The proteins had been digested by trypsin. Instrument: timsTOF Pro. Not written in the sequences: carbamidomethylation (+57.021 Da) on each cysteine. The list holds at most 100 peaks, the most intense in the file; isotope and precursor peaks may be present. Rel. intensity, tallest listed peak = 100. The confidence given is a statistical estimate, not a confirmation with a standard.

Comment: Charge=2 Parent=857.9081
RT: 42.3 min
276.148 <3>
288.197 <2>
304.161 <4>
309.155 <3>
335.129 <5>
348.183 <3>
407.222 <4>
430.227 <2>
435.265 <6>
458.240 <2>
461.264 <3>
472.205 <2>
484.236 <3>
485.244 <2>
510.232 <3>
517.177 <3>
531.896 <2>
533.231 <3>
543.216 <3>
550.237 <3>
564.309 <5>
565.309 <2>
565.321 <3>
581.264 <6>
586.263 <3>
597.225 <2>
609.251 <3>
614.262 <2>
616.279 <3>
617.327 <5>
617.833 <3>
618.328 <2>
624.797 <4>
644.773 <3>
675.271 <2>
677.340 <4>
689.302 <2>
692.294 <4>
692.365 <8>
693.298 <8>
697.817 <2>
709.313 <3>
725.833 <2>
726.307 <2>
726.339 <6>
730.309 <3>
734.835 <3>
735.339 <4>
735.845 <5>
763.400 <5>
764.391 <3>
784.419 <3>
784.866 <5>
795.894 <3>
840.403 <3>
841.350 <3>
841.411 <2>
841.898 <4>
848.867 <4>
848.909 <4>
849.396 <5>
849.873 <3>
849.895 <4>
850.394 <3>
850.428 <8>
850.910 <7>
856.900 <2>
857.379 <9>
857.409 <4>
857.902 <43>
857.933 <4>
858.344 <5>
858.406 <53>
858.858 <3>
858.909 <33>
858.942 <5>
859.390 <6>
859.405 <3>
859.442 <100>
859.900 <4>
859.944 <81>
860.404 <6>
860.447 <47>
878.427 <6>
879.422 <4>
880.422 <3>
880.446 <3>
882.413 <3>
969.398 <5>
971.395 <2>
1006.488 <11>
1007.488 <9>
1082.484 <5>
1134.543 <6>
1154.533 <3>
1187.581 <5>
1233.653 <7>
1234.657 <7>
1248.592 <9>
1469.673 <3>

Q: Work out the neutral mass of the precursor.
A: By the relation M = (m/z − 1.00728) × 2, M is 1713.802 Da.

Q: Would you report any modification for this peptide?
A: None to report.

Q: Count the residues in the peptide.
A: Peptide length = 14 residues.

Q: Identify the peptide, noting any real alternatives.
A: FVGYNQQDAQEFLR
Confidence: almost certain

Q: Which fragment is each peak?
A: 288.197 -> y2, 304.161 -> b3, 335.129 -> int. GYN, 435.265 -> y3, 564.309 -> y4, 565.309 -> y4 isotope, 581.264 -> b5, 616.279 -> y10-17^2+, 624.797 -> y10^2+, 692.294 -> b6-17, 692.365 -> y5, 697.817 -> y11-17^2+, 709.313 -> b6, 725.833 -> y12-18^2+, 734.835 -> y12^2+, 735.339 -> y12^2+ isotope, 735.845 -> y12^2+ 2nd isotope, 763.400 -> y6, 848.909 -> precursor-18^2+, 849.396 -> precursor-17^2+, 849.895 -> precursor-17^2+ isotope, 850.394 -> precursor-17^2+ 2nd isotope, 857.902 -> precursor^2+, 858.406 -> precursor^2+ isotope, 858.909 -> precursor^2+ 2nd isotope, 859.405 -> precursor^2+ 3rd isotope, 878.427 -> y7, 1006.488 -> y8, 1007.488 -> y8 isotope, 1134.543 -> y9, 1248.592 -> y10

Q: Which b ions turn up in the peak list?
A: b3, b5 and b6.

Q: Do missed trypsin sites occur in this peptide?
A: Zero.